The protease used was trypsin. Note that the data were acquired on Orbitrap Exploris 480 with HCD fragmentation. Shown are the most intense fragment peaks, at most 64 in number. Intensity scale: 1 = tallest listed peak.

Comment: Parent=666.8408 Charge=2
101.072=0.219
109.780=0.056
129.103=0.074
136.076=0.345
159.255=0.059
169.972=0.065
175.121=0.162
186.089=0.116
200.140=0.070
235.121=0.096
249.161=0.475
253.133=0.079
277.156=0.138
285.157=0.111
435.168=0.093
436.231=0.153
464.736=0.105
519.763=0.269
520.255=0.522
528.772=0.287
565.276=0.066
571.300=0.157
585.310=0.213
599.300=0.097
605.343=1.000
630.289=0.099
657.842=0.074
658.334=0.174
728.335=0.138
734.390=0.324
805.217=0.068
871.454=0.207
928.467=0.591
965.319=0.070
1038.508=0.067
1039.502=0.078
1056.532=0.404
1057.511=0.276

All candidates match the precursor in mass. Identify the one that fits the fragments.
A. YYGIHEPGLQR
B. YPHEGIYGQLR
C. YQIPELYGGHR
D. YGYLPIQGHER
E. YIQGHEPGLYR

Result: E, YIQGHEPGLYR. Matched fragment ions of the b and y series: 2 for A, 2 for B, 4 for C, 2 for D and 13 for E.

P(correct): 99%
What each peak is:
175.12: y1
605.34: y5
734.39: y6
871.45: y7
436.23: y7++
928.47: y8
464.74: y8++
1056.53: y9
528.77: y9++
585.31: y10++
277.16: b2
599.30: b5
728.34: b6
1038.51: y9-H2O
1039.50: y9-NH3
519.76: y9-H2O++
520.26: y9-NH3++
249.16: a2
571.30: a5
657.84: parent-H2O++
658.33: parent-NH3++
186.09: int(QG)
101.07: immonium Q
136.08: immonium Y